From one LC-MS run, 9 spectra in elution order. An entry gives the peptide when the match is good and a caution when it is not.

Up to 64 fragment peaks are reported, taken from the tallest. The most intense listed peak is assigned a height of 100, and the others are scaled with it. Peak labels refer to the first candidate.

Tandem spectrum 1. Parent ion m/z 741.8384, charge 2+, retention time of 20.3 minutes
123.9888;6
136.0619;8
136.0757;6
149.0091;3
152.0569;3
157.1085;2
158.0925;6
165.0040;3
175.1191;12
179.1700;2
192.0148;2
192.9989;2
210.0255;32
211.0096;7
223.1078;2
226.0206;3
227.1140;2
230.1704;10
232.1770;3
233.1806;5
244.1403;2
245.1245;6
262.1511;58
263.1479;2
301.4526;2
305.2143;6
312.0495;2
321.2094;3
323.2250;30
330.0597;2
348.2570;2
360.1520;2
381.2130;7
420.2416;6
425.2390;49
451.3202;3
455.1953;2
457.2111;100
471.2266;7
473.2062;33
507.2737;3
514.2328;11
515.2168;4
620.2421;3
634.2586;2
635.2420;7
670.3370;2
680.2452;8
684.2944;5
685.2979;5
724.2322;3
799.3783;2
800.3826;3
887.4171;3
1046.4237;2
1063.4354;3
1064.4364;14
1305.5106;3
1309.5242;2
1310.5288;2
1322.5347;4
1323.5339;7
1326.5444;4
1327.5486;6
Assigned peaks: 175.1191 -> y1, 262.1511 -> y2, 684.2944 -> y6, 1063.4354 -> y9, 420.2416 -> b1, 507.2737 -> b2, 670.3370 -> b3, 799.3783 -> b4, 157.1085 -> y1-H2O, 158.0925 -> y1-NH3, 244.1403 -> y2-H2O, 245.1245 -> y2-NH3, 360.1520 -> y3-NH3, 136.0757 -> Imm-Y, 305.2143 -> cleaved tag
Proposed peptides:
1) [+304.2071]-DSYESYGN[+0.9840]SR	almost certain
Mods: a TMTpro tag on the N-terminus and deamidation on N8
Calculated monoisotopic mass: 1481.6595 Da
Mass error: +1.8 ppm
Share of listed intensity explained: 22%
Order taken from the database: S5-N8

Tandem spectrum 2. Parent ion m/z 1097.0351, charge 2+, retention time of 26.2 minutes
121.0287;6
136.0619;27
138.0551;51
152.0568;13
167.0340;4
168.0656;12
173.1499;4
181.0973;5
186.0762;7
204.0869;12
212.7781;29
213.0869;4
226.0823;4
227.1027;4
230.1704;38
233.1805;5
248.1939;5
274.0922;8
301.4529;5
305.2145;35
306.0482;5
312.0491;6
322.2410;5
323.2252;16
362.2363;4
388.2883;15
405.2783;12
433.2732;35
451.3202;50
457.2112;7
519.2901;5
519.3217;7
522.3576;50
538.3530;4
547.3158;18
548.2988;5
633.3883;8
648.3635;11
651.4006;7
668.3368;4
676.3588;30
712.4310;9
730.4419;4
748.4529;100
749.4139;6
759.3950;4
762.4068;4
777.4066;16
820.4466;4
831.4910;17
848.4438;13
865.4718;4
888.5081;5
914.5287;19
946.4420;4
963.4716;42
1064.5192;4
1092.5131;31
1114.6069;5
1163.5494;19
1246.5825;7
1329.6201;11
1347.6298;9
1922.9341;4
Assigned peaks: 451.3202 -> y1, 522.3576 -> y2, 651.4006 -> y3, 748.4529 -> y4, 433.2732 -> b1, 547.3158 -> b2, 676.3588 -> b3, 777.4066 -> b4, 848.4438 -> b5, 963.4716 -> b6, 1092.5131 -> b7, 1163.5494 -> b8, 633.3883 -> y3-H2O, 730.4419 -> y4-H2O, 831.4910 -> y5-H2O, 759.3950 -> b4-H2O, 946.4420 -> b6-NH3, 1246.5825 -> b9-H3PO4, 1347.6298 -> b10-H3PO4, 405.2783 -> a1, 519.3217 -> a2, 648.3635 -> a3, 749.4139 -> a4, 820.4466 -> a5, 1064.5192 -> a7, 227.1027 -> internal-PQ[+0.9840], 305.2145 -> cleaved tag
Proposed peptides:
1) [+304.2071]-QNETADEAT[+79.9663]TPQ[+0.9840]AK[+304.2071]	highly likely
Mods: a TMTpro tag on the N-terminus, phosphorylation on T9, deamidation on Q12 and a TMTpro tag on K14
Calculated monoisotopic mass: 2192.0495 Da
Mass error: +2.8 ppm
Share of listed intensity explained: 59%
Order taken from the database: T9-T10

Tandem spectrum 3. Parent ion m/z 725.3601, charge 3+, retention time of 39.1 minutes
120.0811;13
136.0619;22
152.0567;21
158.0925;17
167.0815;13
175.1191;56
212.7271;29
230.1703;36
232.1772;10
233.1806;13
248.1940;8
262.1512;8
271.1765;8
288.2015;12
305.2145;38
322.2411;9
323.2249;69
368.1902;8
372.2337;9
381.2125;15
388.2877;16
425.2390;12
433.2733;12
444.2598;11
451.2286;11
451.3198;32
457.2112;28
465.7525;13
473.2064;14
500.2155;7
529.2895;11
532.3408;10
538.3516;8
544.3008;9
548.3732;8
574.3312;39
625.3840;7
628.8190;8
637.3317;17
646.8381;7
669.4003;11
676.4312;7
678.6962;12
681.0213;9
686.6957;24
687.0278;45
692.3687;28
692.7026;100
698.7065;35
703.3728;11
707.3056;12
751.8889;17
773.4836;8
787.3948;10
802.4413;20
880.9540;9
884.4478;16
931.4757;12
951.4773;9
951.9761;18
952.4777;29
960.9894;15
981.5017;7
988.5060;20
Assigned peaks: 175.1191 -> y1, 288.2015 -> y2, 574.3312 -> y5, 703.3728 -> y6, 802.4413 -> y7, 931.4757 -> y8, 988.5060 -> y9, 158.0925 -> y1-NH3, 271.1765 -> y2-NH3, 372.2337 -> b4-H3PO4(2+), 444.2598 -> b6-H3PO4(2+), 544.3008 -> b8-H3PO4(2+), 637.3317 -> b10-H3PO4(2+), 692.3687 -> precursor-H3PO4(3+), 305.2145 -> cleaved tag, 692.7026 -> precursor-H3PO4(3+) M+1
Proposed peptides:
1) [+304.2071]-RRGS[+79.9663]GSAEGEVEASQLR with an M+1 precursor	highly likely
2) [+304.2071]-RRGSGS[+79.9663]AEGEVEASQLR with an M+1 precursor	less likely
Mods: a TMTpro tag on the N-terminus and phosphorylation on S4
Calculated monoisotopic mass: 2172.0609 Da
Share of listed intensity explained: 34%
Order taken from the database: R1-E8, A13-Q15

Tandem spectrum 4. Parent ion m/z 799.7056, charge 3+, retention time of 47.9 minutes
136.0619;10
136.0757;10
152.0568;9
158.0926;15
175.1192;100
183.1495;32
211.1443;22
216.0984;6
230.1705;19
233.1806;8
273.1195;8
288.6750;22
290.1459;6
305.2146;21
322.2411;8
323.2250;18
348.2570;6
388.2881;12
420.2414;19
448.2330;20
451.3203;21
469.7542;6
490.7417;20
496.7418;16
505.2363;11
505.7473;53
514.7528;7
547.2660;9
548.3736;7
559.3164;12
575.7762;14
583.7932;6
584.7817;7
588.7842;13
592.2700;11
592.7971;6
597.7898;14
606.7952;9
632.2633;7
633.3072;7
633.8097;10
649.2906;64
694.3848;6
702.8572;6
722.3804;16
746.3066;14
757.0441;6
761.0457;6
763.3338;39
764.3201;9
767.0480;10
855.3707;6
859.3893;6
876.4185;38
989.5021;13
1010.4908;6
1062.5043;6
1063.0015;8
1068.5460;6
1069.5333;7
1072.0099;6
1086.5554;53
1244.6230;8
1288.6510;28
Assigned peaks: 175.1192 -> y1, 290.1459 -> y2, 505.2363 -> y4, 592.2700 -> y5, 649.2906 -> y6, 763.3338 -> y7, 876.4185 -> y8, 989.5021 -> y9, 1086.5554 -> y10, 1288.6510 -> y12, 420.2414 -> b1, 288.6750 -> b2(2+), 158.0926 -> y1-NH3, 273.1195 -> y2-NH3, 632.2633 -> y6-NH3, 746.3066 -> y7-NH3, 859.3893 -> y8-NH3, 1068.5460 -> y10-H2O, 1069.5333 -> y10-NH3, 559.3164 -> b2-NH3, 722.3804 -> b3-NH3, 448.2330 -> b5-H3PO4(2+), 1010.4908 -> b6-H3PO4, 505.7473 -> b6-H3PO4(2+), 606.7952 -> b8-H3PO4(2+), 1062.5043 -> b17-H3PO4(2+), 183.1495 -> internal-PL-CO, 211.1443 -> internal-PL, 216.0984 -> internal-SQ, 136.0757 -> Imm-Y, 305.2146 -> cleaved tag, 1063.0015 -> b17-H3PO4(2+) M+1
Proposed peptides:
1) [+304.2071]-DRYSS[+79.9663]DTTPLLNGSSQDR with an M+1 precursor	more likely than not
2) [+304.2071]-DRYS[+79.9663]SDTTPLLNGSSQDR with an M+1 precursor	less likely

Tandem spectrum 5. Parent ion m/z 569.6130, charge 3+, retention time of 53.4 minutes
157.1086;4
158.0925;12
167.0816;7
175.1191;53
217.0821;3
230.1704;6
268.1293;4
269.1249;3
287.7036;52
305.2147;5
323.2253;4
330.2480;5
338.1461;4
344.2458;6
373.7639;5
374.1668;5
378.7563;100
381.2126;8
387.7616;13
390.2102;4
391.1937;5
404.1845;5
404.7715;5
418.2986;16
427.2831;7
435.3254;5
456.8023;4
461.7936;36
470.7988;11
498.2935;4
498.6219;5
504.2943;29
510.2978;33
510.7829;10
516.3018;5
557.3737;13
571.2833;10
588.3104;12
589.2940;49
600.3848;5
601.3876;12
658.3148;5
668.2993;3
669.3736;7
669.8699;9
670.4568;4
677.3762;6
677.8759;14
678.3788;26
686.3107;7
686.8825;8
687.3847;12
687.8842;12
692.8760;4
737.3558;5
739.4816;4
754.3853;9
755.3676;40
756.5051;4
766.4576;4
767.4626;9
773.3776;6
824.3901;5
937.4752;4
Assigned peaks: 175.1191 -> y1, 390.2102 -> y3, 588.3104 -> y5, 418.2986 -> b1, 287.7036 -> b2(2+), 344.2458 -> b3(2+), 157.1086 -> y1-H2O, 158.0925 -> y1-NH3, 571.2833 -> y5-NH3, 754.3853 -> y7-H3PO4, 557.3737 -> b2-NH3, 670.4568 -> b3-NH3, 756.5051 -> b4-H3PO4, 378.7563 -> b4-H3PO4(2+), 427.2831 -> b5-H3PO4(2+), 510.7829 -> b6-H3PO4(2+), 305.2147 -> cleaved tag
Proposed peptides:
1) [+304.2071]-LRLS[+79.9663]PS[+79.9663]PTSQR with an M+1 precursor	less likely

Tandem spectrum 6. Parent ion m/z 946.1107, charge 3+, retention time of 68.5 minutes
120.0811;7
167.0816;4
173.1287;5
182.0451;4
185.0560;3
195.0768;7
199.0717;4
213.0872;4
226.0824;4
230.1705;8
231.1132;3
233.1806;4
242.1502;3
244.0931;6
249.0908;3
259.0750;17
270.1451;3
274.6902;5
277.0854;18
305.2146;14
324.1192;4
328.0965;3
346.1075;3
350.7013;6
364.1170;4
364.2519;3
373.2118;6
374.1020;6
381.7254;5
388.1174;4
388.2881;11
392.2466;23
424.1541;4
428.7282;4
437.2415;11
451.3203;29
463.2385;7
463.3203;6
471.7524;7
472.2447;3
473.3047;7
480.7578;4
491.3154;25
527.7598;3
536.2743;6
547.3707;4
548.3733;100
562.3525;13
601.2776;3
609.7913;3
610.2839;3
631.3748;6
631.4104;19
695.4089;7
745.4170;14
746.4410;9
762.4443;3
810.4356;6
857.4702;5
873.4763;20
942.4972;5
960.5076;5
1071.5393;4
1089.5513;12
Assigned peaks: 451.3203 -> y1, 548.3733 -> y2, 274.6902 -> y2(2+), 695.4089 -> y3, 810.4356 -> y4, 392.2466 -> b1, 491.3154 -> b2, 562.3525 -> b3, 631.4104 -> y3-CH4SO, 746.4410 -> y4-CH4SO, 473.3047 -> b2-H2O, 631.3748 -> b4-H3PO4, 745.4170 -> b5-H3PO4, 873.4763 -> b6-H3PO4, 960.5076 -> b7-H3PO4, 1089.5513 -> b8-H3PO4, 364.2519 -> a1, 463.3203 -> a2, 242.1502 -> internal-LQ, 244.0931 -> internal-QD, 424.1541 -> internal-MEY, 305.2146 -> cleaved tag
Proposed peptides:
1) [+304.2071]-SVAS[+79.9663]NQSEMEYSSLQDM[+15.9949]PK[+304.2071] with an M+1 precursor	highly likely
Mods: a TMTpro tag on the N-terminus, phosphorylation on S4, oxidation on M17 and a TMTpro tag on K19
Calculated monoisotopic mass: 2834.3001 Da
Share of listed intensity explained: 60%
Order taken from the database: S4-Q15

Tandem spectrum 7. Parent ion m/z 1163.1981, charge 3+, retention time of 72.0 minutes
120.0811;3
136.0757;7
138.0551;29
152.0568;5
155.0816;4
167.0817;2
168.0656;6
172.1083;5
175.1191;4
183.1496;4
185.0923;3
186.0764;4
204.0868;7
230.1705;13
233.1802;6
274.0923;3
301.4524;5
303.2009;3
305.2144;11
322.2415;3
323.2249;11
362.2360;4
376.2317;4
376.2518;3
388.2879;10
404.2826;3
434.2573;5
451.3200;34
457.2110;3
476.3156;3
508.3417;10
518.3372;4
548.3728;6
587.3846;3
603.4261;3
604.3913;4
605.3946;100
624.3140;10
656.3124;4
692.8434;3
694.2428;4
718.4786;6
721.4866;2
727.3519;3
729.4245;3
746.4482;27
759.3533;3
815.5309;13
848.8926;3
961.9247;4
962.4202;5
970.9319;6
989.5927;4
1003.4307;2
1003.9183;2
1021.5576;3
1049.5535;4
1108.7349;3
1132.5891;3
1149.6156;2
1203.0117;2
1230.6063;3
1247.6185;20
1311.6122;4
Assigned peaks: 451.3200 -> y1, 508.3417 -> y2, 605.3946 -> y3, 303.2009 -> y3(2+), 718.4786 -> y4, 815.5309 -> y5, 989.5927 -> y7, 362.2360 -> b1, 518.3372 -> b2, 746.4482 -> b4, 1049.5535 -> b7, 1311.6122 -> b9, 656.3124 -> b9(2+), 587.3846 -> y3-H2O, 729.4245 -> b4-NH3, 1132.5891 -> b8-CH4SO, 1247.6185 -> b9-CH4SO, 759.3533 -> b11-H3PO4(2+), 603.4261 -> a3, 1021.5576 -> a7, 155.0816 -> internal-PG, 167.0817 -> internal-SP-H2O, 185.0923 -> internal-SP, 136.0757 -> Imm-Y, 305.2144 -> cleaved tag
Proposed peptides:
1) [+304.2071]-GRLDSSEM[+15.9949]DHS[+79.9663]ENEDYTMSSPLPGK[+304.2071] with an M+1 precursor	more likely than not
2) [+304.2071]-GRLDSSEM[+15.9949]DHSENEDYT[+79.9663]MSSPLPGK[+304.2071] with an M+1 precursor	less likely

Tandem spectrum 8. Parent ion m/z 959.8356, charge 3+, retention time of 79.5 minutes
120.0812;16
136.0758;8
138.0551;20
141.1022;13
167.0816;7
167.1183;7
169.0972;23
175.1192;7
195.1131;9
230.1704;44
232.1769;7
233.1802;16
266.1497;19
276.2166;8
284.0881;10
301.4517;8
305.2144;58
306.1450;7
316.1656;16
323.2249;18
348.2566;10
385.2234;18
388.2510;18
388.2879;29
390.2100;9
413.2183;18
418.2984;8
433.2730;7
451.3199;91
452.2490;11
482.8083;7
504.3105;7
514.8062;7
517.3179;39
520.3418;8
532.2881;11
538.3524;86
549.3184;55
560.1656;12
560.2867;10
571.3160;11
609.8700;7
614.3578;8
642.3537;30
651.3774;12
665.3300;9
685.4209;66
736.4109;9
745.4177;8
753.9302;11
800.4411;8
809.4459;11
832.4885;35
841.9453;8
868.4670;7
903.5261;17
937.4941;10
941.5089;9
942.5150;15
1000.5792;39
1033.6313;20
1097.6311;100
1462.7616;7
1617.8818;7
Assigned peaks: 451.3199 -> y1, 538.3524 -> y2, 685.4209 -> y3, 832.4885 -> y4, 903.5261 -> y5, 1000.5792 -> y6, 1097.6311 -> y7, 549.3184 -> y7(2+), 452.2490 -> b1, 514.8062 -> b4(2+), 520.3418 -> y2-H2O, 141.1022 -> internal-PA-CO, 167.1183 -> internal-PP-CO, 169.0972 -> internal-PA, 195.1131 -> internal-PP, 266.1497 -> internal-PPA, 316.1656 -> internal-PAF, 413.2183 -> internal-PPAF, 560.2867 -> internal-PPAFF, 120.0812 -> Imm-F, 305.2144 -> cleaved tag
Proposed peptides:
1) [+304.2071]-M[+15.9949]GSK[+304.2071]S[+79.9663]PGNTSQPPAFFSK[+304.2071] with an M+1 precursor	about even
2) [+304.2071]-M[+15.9949]GSK[+304.2071]SPGNT[+79.9663]SQPPAFFSK[+304.2071] with an M+1 precursor	less likely
3) [+304.2071]-M[+15.9949]GSK[+304.2071]SPGNTS[+79.9663]QPPAFFSK[+304.2071] with an M+1 precursor	less likely

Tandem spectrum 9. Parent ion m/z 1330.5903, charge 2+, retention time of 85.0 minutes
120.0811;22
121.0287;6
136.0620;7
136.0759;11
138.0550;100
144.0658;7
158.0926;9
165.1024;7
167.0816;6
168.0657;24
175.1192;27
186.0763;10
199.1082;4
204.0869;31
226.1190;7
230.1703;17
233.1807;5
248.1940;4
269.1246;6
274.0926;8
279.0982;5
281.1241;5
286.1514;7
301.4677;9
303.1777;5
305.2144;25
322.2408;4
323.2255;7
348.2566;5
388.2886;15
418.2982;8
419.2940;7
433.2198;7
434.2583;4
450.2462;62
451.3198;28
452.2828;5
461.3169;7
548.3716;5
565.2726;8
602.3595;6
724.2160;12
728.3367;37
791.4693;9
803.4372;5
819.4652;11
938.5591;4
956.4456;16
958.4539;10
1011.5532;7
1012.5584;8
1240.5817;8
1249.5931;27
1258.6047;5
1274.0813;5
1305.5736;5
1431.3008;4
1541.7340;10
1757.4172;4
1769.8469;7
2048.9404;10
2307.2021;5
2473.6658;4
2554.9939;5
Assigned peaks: 175.1192 -> y1, 303.1777 -> y2, 450.2462 -> y3, 565.2726 -> y4, 728.3367 -> y5, 956.4456 -> y7, 1305.5736 -> y10, 461.3169 -> b1, 819.4652 -> b5, 158.0926 -> y1-NH3, 286.1514 -> y2-NH3, 433.2198 -> y3-NH3, 602.3595 -> b3-NH3, 791.4693 -> a5, 120.0811 -> Imm-F, 136.0759 -> Imm-Y, 305.2144 -> cleaved tag
Proposed peptides:
1) [+304.2071]-RSAAEM[+15.9949]YGS[+79.9663]SFDLDYDFQR with an M+2 precursor	more likely than not
2) [+304.2071]-RSAAEM[+15.9949]Y[+79.9663]GSSFDLDYDFQR with an M+2 precursor	less likely

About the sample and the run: The biological material was derived from Mus musculus. Sample details: run type: fraction series; material: leukemia cells from xenograft; health: CRLF2-rearranged Ph-like B-cell acute lymphoblastic leukemia; treatment: ruxolitinib in vivo; extract: TiO2 phosphopeptide enrichment; mixed channels: ruxolitinib 0, 3, 7, 28, 56 days in two xenograft models; fraction: 17. The sample was digested using trypsin. The fragmentation method was HCD, and the measurements were made on Q Exactive HF.